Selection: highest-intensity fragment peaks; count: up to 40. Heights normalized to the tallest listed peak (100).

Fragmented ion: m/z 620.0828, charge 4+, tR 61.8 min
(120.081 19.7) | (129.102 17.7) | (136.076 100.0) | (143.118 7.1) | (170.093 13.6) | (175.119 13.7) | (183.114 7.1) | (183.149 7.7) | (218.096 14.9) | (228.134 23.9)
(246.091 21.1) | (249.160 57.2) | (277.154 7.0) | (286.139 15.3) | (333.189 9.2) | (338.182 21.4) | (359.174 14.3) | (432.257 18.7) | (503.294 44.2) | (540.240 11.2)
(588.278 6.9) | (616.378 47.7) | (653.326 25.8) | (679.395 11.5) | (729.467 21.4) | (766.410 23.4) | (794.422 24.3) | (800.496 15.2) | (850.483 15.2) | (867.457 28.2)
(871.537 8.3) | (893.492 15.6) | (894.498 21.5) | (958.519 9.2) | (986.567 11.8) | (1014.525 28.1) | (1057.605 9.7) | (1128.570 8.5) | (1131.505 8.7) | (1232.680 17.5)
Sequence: YIDGLESPLKEPNKVDMIIFR, very likely
Elemental formula: C113H181N27O33S
Calculated mass: 2476.3036 Da
Precursor error: -0.6 ppm
Bond coverage: 8 of 20
Precursor neutral mass: 2476.302 Da
Order not fixed by the main ion series: Y1-I2, D3-L5, E6-S7, P8-E11, P12-K14, M17-F20
Explained peaks:
136.08	immonium Y
249.16	a2
794.42	y6
120.08	immonium F
1232.68	y10
893.49	y7
286.14	internal IDG
850.48	y14^2+
175.12	y1
679.40	y5
958.52	y16^2+
277.15	b2
Probably mixed in: NMITGASQADAAILAVSAR, 3+, precursor 620.66. Ions: b2 246.09, y3 333.19, b3 359.17, y4 432.26, y5 503.29, b6 588.28, y6 616.38, y8 800.50, y9 871.54, y10 986.57, y11 1057.61, b12 1131.51

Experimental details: Protease for the digest: trypsin. Instrument used: Orbitrap Exploris 480. Fragmentation used: HCD.